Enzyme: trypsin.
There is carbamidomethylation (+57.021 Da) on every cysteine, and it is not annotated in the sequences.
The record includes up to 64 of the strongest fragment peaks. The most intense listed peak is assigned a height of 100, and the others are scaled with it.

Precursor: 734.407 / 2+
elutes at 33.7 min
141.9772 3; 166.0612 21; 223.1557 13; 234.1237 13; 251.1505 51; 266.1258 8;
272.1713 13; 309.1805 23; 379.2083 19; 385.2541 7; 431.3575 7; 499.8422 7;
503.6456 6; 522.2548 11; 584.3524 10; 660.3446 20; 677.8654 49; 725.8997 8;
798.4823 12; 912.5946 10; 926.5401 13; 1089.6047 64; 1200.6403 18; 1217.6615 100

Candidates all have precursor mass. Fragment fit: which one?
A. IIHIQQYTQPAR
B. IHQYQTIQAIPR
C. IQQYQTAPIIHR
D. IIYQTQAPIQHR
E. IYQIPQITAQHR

Pick B, IHQYQTIQAIPR. Count the b and y ions that match: 1 for A, 10 for B, 1 for C, 1 for D and 1 for E.

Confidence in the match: 0.99
Explained peaks:
mz,ion
223.1557,a2+
251.1505,b2+
266.1258,HQ internal
272.1713,y2+
379.2083,b3+
385.2541,y3+
584.3524,y5+
677.8654,y11++
725.8997,prec-NH3++
798.4823,y7+
926.5401,y8+
1089.6047,y9+
1200.6403,y10-NH3+
1217.6615,y10+